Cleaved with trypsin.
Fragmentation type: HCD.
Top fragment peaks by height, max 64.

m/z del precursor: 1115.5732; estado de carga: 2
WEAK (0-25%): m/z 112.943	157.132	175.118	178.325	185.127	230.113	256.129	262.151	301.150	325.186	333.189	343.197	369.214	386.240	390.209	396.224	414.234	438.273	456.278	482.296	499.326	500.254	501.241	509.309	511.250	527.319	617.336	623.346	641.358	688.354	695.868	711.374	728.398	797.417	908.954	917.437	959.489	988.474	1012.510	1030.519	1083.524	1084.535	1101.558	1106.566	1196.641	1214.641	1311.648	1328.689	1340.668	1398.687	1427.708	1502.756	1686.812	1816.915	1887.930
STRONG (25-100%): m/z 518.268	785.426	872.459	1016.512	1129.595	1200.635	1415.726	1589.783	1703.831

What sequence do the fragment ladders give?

For the precursor at m/z 1115.5732 in charge state 2+, the neutral mass is 2229.132 Da.

y-ion ladder, read starting at the C-terminus, from H2O plus a proton (19.018):
y1 175.118: +156.100 = R
y2 262.151: +87.033 = S
y3 333.189: +71.038 = A
y4 390.209: +57.020 = G
y5 518.268: +128.059 = Q
y6 617.336: +99.068 = V
y8 785.426: +168.090 = possibly A + P (order not shown)
y9 872.459: +87.033 = S
y10 959.489: +87.030 = S
y11 1016.512: +57.023 = G
y12 1129.595: +113.083 = L/I
y13 1200.635: +71.040 = A
y14 1328.689: +128.054 = Q
y15 1415.726: +87.037 = S
y16 1502.756: +87.030 = S
y17 1589.783: +87.027 = S
y18 1703.831: +114.048 = N
y19 1816.915: +113.084 = L/I
Between the last y ion and the whole peptide (MH+): 413.22 = a stretch of undetermined residues

In the b series, reading runs from the N-terminus and begins at a proton (1.007):
b2 185.127: +184.120 = possibly A + L/I (order not shown)
b4 343.197: +158.070 = possibly A + S, or G + T (order not shown)
b5 414.234: +71.037 = A
b6 527.319: +113.085 = L/I
b7 641.358: +114.039 = N
b8 728.398: +87.040 = S
b? 1030.519: +302.121 = a stretch of undetermined residues
b? 1101.558: +71.039 = A
b? 1214.641: +113.083 = L/I

These singly charged ions give only part of the sequence: {184.120}{158.070}ALNSSSQALGSS{168.090}VQGASR. Read L as L or I.

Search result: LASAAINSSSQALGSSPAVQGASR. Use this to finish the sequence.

LA weighs 184.121, for the gap of 184.120.
SA weighs 158.069, for the gap of 158.070.
PA weighs 168.090, for the gap of 168.090.
Its calculated mass is 2229.135 Da, and the precursor gives 2229.132.

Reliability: secure, 99%
Fragment ions: y1 at 175.118 | y2 at 262.151 | y3 at 333.189 | y4 at 390.209 | y5 at 518.268 | y6 at 617.336 | y8 at 785.426 | y9 at 872.459 | y10 at 959.489 | y11 at 1016.512 | y12 at 1129.595 | y13 at 1200.635 | y14 at 1328.689 | y15 at 1415.726 | y16 at 1502.756 | y17 at 1589.783 | y18 at 1703.831 | y19 at 1816.915 | y19++ at 908.954 | y20 at 1887.930 | b2 at 185.127 | b4 at 343.197 | b5 at 414.234 | b6 at 527.319 | b7 at 641.358 | b8 at 728.398 | b11 at 1030.519 | b12 at 1101.558 | b13 at 1214.641 | y5-H2O at 500.254 | y5-NH3 at 501.241 | y15-NH3 at 1398.687 | y18-NH3 at 1686.812 | b4-H2O at 325.186 | b5-H2O at 396.224 | b6-H2O at 509.309 | b7-H2O at 623.346 | b8-NH3 at 711.374 | b9-H2O at 797.417 | b11-H2O at 1012.510 | b12-NH3 at 1084.535 | b15-H2O at 1340.668 | b16-H2O at 1427.708 | a2 at 157.132 | a5 at 386.240 | a6 at 499.326 | parent-H2O++ at 1106.566 | int ASA at 230.113 | int SPA at 256.129 | int ASAA at 301.150